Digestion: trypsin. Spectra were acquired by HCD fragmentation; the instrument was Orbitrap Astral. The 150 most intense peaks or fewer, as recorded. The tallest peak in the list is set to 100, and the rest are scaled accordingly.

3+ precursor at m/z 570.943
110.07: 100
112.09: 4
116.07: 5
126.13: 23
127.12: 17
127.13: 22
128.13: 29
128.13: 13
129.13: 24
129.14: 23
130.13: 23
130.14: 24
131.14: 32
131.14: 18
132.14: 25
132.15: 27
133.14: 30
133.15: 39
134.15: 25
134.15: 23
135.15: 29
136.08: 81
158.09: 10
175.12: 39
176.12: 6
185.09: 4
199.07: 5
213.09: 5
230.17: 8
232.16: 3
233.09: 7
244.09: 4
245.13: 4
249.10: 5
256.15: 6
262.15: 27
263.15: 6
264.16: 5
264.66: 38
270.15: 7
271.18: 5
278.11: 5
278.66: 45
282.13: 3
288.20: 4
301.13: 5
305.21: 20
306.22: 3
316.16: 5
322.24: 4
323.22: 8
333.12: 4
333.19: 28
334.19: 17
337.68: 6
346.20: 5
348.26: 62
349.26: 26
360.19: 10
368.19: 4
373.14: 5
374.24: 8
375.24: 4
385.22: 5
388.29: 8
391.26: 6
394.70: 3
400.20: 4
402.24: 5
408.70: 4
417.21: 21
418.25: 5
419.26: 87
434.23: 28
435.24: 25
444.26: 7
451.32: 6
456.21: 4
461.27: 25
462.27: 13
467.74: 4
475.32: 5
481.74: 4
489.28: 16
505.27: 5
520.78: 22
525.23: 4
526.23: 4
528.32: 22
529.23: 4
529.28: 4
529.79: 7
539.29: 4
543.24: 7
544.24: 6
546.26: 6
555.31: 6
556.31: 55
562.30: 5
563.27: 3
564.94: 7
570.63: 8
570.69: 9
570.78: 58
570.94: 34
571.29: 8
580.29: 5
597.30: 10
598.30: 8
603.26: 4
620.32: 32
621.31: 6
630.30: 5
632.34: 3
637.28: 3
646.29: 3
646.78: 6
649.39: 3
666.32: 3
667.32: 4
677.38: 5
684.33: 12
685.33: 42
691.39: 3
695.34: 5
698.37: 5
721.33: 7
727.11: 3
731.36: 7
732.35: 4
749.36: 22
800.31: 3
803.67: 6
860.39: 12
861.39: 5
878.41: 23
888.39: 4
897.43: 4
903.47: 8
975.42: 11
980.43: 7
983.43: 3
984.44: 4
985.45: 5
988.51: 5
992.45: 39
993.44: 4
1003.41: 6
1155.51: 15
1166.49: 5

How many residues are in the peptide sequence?
11 residues.

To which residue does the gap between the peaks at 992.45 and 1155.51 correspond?
The peaks are 163.06 apart, matching tyrosine (Y) with residue mass 163.06.

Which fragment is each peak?
175.12 (y1 +R) | 288.20 (y2 +L) | 402.24 (y3 +N) | 489.28 (y4 +S) | 620.32 (y5 +M) | 749.36 (y6 +E) | 878.41 (y7 +E) | 992.45 (y8 +N) | 1155.51 (y9 +Y) | 646.78 (y10 2+ +H) | 419.26 (b1 +[+304.2071]-N) | 556.31 (b2 +H) | 278.66 (b2 2+) | 360.19 (b3 2+ +Y) | 417.21 (b4 2+ +N) | 481.74 (b5 2+ +E) | 546.26 (b6 2+ +E) | 158.09 (y1-NH3) | 271.18 (y2-NH3) | 385.22 (y3-NH3) | 860.39 (y7-H2O) | 975.42 (y8-NH3) | 539.29 (b2-NH3) | 270.15 (b2-NH3 2+) | 408.70 (b4-NH3 2+) | 603.26 (b7-NH3 2+) | 646.29 (b8-H2O 2+) | 391.26 (a1) | 528.32 (a2) | 691.39 (a3) | 564.94 (p-H2O 3+) | 570.94 (p 3+) | 244.09 (internal NE) | 278.11 (internal YN) | 301.13 (internal HY) | 333.12 (internal MSN) | 373.14 (internal NEE) | 110.07 (imm(H)) | 112.09 (imm(R-NH3)) | 136.08 (imm(Y)) | 305.21 (whole tag) | 126.13 (reporter ion) | 127.12 (reporter ion) | 127.13 (reporter ion) | 128.13 (reporter ion) | 128.13 (reporter ion) | 129.13 (reporter ion) | 129.14 (reporter ion) | 130.13 (reporter ion) | 130.14 (reporter ion) | 131.14 (reporter ion) | 131.14 (reporter ion) | 132.14 (reporter ion) | 132.15 (reporter ion) | 133.14 (reporter ion) | 133.15 (reporter ion) | 134.15 (reporter ion) | 134.15 (reporter ion) | 135.15 (reporter ion) | 176.12 (y1 iso1) | 306.22 (whole tag iso1) | 621.31 (y5 iso1) | 993.44 (y8 iso1)

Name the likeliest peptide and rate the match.
- [+304.2071]-NHYNEEMSNLR [99%]

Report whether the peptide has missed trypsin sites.
There are none.